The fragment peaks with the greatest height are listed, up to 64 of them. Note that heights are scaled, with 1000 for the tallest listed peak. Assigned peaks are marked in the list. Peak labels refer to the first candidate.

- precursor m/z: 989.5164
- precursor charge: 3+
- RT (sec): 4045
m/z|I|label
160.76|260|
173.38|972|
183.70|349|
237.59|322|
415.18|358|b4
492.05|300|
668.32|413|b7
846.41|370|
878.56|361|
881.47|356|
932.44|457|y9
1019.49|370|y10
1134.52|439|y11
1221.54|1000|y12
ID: DALDPGVVLEAVLVQLISDSSGGADLEQR - about even
Neutral mass: 2965.527 Da

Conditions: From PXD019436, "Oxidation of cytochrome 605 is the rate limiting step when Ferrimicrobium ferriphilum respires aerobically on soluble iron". The sample was prepared from Ferrimicrobium acidiphilum DSM 19497. The sample: strain: DSM 19497; material: cells. Proteolysis was carried out with trypsin. Setup: Orbitrap Fusion, HCD.